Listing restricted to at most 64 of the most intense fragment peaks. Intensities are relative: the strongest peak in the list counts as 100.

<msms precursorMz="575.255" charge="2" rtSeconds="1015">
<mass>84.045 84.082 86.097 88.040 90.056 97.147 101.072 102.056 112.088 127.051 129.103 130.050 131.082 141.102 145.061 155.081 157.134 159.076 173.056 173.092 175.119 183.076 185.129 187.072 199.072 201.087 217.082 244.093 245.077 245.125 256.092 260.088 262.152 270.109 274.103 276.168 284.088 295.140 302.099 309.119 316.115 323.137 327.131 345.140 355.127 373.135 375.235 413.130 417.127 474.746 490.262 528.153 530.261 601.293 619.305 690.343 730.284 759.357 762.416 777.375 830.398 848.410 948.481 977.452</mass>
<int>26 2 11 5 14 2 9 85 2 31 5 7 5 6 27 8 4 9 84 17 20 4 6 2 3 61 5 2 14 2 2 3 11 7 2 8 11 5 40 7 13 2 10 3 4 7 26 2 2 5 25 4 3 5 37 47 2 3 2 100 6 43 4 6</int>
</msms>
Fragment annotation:
175.119: y1
262.152: y2
375.235: y3
490.262: y4
619.305: y5
690.343: y6
777.375: y7
848.410: y8
977.452: y9
173.056: b2
302.099: b3
373.135: b4
245.125: y2-NH3
601.293: y5-H2O
759.357: y7-H2O
830.398: y8-H2O
284.088: b3-H2O
355.127: b4-H2O
145.061: a2
274.103: a3
345.140: a4
131.082: internal AS-CO
159.076: internal AS
173.092: internal EA-CO
183.076: internal EA-H2O
201.087: internal EA
217.082: internal DE-CO
245.077: internal DE
316.115: internal DEA
84.045: immonium E-H2O
86.097: immonium L/I
88.040: immonium D
102.056: immonium E
112.088: immonium R-NH3
Best hit: GDEASAEDLSR
Probability: 0.99
Elemental formula: C44H72N14O22; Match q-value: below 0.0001; Species: Paracoccus denitrificans; Order not shown by the fragments: G1-D2

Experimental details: Sample organism: Paracoccus denitrificans PD1222. The proteins underwent trypsin digestion. What were the spectra measured on? Q Exactive.